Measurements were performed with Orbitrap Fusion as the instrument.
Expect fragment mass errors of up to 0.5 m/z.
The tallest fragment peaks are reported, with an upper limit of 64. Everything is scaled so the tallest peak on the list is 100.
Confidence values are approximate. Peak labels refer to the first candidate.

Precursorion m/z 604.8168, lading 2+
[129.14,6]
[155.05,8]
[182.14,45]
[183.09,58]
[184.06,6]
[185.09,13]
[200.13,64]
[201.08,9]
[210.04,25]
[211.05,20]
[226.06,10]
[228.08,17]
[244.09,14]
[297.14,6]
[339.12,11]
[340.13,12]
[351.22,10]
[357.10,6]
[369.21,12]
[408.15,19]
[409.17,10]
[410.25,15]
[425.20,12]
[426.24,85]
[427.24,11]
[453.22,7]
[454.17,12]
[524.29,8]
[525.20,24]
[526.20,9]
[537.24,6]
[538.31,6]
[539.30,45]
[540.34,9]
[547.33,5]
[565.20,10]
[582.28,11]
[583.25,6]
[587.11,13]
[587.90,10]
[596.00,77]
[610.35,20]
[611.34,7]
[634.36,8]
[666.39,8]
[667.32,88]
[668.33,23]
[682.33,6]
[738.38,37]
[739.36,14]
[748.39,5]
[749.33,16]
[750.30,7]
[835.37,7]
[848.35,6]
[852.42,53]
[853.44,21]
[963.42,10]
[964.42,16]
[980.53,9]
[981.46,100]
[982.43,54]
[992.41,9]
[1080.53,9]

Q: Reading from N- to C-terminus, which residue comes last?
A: Arginine (R).

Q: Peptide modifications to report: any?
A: Yes. Reportable: a heavy SILAC label on R12.

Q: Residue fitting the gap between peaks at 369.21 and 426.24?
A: Subtraction gives 57.03, which matches the residue mass of glycine (G) (57.02).

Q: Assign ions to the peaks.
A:
mz,ion
185.09,y(1) +R[+10.0083]
369.21,y(3) +PS
426.24,y(4) +G
539.30,y(5) +I
610.35,y(6) +A
667.32,y(7) +G
738.38,y(8) +A
852.42,y(9) +N
981.46,y(10) +E
1080.53,y(11) +V
228.08,b(2) +QV
357.10,b(3) +E
351.22,y(3)-H2O
408.15,y(4)-H2O
835.37,y(9)-NH3
963.42,y(10)-H2O
964.42,y(10)-NH3
210.04,b(2)-H2O
339.12,b(3)-H2O
340.13,b(3)-NH3
453.22,b(4)-H2O
454.17,b(4)-NH3
524.29,b(5)-H2O
525.20,b(5)-NH3
582.28,b(6)-NH3
200.13,a(2)
596.00,prec-H2O 2+
427.24,y(4) M+1
526.20,b(5)-NH3 M+1
540.34,y(5) M+1
583.25,b(6)-NH3 M+1
611.34,y(6) M+1
668.33,y(7) M+1
739.36,y(8) M+1
853.44,y(9) M+1
982.43,y(10) M+1

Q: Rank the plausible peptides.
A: QVENAGAIGPSR[+10.0083], almost certain

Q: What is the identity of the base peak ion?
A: m/z 981.46 is y(10): the last 10 residues (ENAGAIGPSR), charge 1+.

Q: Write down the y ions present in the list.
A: y1, y3, y4, y5, y6, y7, y8, y9, y10 and y11.

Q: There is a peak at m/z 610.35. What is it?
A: What appears at m/z 610.35 is y(6), namely the last 6 residues (AIGPSR), charge 1+.